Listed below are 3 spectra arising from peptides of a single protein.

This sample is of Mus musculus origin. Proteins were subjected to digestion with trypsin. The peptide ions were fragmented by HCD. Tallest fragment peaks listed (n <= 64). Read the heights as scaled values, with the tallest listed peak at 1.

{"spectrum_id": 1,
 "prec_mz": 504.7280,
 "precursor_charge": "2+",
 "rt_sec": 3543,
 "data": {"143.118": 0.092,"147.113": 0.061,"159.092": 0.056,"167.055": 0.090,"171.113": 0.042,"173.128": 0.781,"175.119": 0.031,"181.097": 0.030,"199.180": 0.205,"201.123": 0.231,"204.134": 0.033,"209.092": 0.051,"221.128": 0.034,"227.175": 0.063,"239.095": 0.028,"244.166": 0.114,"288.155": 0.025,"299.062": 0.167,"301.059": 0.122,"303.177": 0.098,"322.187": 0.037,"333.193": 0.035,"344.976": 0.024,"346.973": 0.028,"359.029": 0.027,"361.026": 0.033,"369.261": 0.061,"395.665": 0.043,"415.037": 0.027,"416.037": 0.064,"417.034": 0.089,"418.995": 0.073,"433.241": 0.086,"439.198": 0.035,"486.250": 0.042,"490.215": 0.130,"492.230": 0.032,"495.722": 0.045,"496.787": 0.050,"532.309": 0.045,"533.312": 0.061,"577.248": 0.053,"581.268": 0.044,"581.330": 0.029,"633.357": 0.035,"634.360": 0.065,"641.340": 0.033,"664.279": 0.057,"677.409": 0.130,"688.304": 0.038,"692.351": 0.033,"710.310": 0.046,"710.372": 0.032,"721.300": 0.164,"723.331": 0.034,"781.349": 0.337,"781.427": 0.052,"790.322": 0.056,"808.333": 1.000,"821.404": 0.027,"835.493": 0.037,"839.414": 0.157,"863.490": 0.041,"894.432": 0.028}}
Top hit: SLSGSSPC[Methylthio]PK 99%
Interpreted peaks:
  147.113 y1 +K
  244.166 y2 +P
  490.215 y4 +PC[Methylthio]
  577.248 y5 +S
  664.279 y6 +S
  721.300 y7 +G
  808.333 y8 +S
  201.123 b2 +SL
  288.155 b3 +S
  790.322 y8-H2O
  395.665 y8-H2O 2+
  173.128 a2
  495.722 prec-H2O 2+

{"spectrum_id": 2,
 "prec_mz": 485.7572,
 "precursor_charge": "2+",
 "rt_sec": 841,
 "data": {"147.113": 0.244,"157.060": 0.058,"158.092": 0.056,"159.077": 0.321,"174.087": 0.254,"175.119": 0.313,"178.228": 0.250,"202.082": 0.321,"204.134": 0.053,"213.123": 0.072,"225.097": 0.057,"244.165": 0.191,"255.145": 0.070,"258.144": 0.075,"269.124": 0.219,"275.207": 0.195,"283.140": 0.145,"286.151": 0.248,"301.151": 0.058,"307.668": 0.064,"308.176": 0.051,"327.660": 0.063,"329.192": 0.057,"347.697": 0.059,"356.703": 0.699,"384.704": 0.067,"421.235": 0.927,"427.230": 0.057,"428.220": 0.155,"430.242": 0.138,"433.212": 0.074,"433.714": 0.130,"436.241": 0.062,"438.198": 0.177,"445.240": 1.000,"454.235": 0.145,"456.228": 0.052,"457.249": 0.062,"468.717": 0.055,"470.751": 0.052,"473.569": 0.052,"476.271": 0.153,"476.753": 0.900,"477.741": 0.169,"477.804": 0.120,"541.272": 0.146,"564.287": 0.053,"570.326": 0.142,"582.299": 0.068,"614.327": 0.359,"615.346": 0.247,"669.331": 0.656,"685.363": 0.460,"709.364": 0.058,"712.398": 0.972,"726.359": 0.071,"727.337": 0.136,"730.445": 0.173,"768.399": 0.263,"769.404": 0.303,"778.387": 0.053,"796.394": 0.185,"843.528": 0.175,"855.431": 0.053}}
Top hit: ERAPSPASR 99%
Interpreted peaks:
  175.119 y1 +R
  430.242 y4 +PAS
  614.327 y6 +PS
  307.668 y6 2+
  685.363 y7 +A
  421.235 y8 2+ +R
  286.151 b2 +ER
  541.272 b5 +APS
  709.364 b7 +PA
  796.394 b8 +S
  158.092 y1-NH3
  269.124 b2-NH3
  778.387 b8-H2O
  329.192 a3
  768.399 a8
  476.753 prec-H2O 2+

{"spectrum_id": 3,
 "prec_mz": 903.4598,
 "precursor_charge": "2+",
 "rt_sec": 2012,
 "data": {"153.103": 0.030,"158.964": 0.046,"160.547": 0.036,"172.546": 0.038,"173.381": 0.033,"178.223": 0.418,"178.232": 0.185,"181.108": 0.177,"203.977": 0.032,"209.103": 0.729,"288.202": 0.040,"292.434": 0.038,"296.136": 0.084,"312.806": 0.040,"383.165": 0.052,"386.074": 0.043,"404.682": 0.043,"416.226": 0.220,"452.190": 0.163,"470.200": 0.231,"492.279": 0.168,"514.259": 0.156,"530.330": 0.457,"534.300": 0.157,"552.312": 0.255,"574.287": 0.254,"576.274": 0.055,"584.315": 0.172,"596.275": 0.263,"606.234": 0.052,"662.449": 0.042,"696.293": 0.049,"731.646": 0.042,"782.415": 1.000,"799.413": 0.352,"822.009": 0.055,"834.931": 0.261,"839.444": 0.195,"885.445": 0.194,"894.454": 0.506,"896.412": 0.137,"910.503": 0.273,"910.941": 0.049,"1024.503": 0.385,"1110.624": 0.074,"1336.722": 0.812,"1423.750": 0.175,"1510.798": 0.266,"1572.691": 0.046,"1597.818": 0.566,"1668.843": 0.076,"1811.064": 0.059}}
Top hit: HASSSPESLKPTPAPGSR 99%
Interpreted peaks:
  416.226 y4
  584.315 y6 +PA
  782.415 y8 +PT
  910.503 y9 +K
  1110.624 y11 +SL
  1336.722 y13 +PE
  1423.750 y14 +S
  1510.798 y15 +S
  1597.818 y16 +S
  799.413 y16 2+
  1668.843 y17 +A
  834.931 y17 2+
  209.103 b2 +HA
  296.136 b3 +S
  383.165 b4 +S
  470.200 b5 +S
  696.293 b7 +PE
  896.412 b9 +SL
  1024.503 b10 +K
  452.190 b5-H2O
  181.108 a2
  894.454 prec-H2O 2+

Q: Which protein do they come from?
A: Serine/arginine repetitive matrix protein 2 (Srrm2, Q8BTI8).